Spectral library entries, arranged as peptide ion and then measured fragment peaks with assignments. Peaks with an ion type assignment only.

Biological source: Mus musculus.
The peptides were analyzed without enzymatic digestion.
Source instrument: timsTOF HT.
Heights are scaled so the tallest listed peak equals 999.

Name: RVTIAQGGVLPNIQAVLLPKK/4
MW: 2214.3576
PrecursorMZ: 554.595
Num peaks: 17
357.224 421 b3
372.259 567 y3
452.297 393 b4-H2O
470.308 999 b4
485.343 365 y4
524.330 600 b5-NH3
541.342 387 b5
602.386 376 y11-NH3++
623.348 270 PNIQAV internal
667.430 236 y12++
697.498 270 y6
768.538 640 y7
783.453 253 b8
864.510 247 b9-H2O
882.519 517 b9
896.597 410 y8
1123.725 281 y10
Chance of being right: 99%